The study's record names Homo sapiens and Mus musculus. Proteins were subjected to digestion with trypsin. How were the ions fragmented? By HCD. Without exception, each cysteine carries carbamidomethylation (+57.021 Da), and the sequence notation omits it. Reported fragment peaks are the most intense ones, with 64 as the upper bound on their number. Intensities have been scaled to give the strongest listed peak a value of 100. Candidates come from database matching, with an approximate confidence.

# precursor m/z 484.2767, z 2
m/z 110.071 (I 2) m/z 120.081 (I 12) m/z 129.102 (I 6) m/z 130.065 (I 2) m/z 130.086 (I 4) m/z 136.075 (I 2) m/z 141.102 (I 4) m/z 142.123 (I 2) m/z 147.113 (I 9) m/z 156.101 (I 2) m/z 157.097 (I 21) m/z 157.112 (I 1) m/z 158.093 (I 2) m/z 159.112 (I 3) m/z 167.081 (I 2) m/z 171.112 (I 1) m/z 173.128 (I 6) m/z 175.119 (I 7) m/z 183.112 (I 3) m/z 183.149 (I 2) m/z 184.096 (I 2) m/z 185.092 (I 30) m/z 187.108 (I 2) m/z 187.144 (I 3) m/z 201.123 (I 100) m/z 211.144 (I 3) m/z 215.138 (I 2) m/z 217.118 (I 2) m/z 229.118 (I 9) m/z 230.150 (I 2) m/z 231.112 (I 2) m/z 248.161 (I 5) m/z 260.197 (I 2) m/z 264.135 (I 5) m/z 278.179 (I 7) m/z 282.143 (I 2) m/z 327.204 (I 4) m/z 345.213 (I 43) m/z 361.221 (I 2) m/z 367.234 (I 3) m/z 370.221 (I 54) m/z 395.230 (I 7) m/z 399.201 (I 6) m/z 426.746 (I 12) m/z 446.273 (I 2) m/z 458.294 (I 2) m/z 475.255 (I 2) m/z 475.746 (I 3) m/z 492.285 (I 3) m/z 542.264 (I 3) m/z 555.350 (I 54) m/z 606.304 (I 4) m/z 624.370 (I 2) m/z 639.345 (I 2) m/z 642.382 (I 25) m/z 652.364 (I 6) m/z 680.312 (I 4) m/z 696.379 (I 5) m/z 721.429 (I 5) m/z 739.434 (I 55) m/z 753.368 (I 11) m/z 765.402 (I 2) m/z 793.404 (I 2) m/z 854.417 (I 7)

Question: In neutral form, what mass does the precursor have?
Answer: M = (m/z − 1.00728) × 2 = 966.539 Da.

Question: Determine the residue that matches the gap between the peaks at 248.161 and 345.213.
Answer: Delta = 97.052; match: proline (P) (residue mass 97.053).

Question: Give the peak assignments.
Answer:
  147.113 y1
  248.161 y2
  345.213 y3
  458.294 y4
  555.350 y5
  278.179 y5^2
  642.382 y6
  739.434 y7
  370.221 y7^2
  229.118 b2
  129.102 y1-H2O
  130.086 y1-NH3
  230.150 y2-H2O
  327.204 y3-H2O
  624.370 y6-H2O
  721.429 y7-H2O
  201.123 a2
  157.097 PS-CO internal
  167.081 PS-H2O internal
  183.149 LP-CO internal
  185.092 PS internal
  211.144 LP internal
  264.135 PSP-H2O internal
  282.143 PSP internal
  395.230 LPSP internal

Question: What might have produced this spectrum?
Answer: DLPSPLPTK (confidence 0.99)
Probably mixed in: ITFCTGIR (2+), giving y1 175.119, b2 215.138, y4 446.273, y5 606.304, y6 753.368, y7 854.417